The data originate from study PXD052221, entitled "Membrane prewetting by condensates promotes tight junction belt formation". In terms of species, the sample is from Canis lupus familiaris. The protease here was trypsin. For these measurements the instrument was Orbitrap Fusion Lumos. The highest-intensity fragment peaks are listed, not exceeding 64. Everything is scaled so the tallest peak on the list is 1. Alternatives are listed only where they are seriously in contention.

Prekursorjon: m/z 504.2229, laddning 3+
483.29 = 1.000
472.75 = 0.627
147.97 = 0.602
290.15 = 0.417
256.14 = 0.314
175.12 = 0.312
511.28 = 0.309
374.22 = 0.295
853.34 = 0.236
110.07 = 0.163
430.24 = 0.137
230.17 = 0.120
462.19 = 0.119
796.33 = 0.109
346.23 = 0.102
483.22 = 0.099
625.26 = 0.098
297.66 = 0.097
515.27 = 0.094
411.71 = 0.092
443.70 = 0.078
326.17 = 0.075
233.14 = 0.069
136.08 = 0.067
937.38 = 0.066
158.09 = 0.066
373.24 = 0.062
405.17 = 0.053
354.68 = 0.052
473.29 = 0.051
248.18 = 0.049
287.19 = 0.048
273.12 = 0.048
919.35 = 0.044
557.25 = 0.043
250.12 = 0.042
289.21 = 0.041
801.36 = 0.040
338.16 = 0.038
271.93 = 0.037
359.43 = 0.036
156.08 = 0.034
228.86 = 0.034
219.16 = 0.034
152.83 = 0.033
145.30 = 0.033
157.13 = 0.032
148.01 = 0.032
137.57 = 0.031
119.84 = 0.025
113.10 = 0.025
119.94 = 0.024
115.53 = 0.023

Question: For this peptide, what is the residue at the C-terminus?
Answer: Arginine, written R.

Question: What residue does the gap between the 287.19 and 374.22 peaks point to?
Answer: A difference of 87.03 is observed; it matches serine (S), residue mass 87.03.

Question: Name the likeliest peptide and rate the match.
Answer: (tmt)-GSHM(ox)GGNYGDDR
Confidence in the match: 99%
Competing matches: none found

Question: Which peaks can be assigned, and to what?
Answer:
imm(H)	110.07
imm(Y)	136.08
y1-NH3	158.09
y1	175.12
tag ion	230.17
b3++	256.14
y2-NH3	273.12
b1	287.19
y2	290.15
a2	346.23
b2	374.22
y3	405.17
b7++	443.70
y4	462.19
a3	483.29
b3	511.28
y5	625.26
y7	796.33
y8	853.34

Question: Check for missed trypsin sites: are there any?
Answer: No.

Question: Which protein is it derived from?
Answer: RNA-binding protein FUS (FUS, A0A8C0S9H6), residues 474 to 485; it is shared, with other genes numbering 1.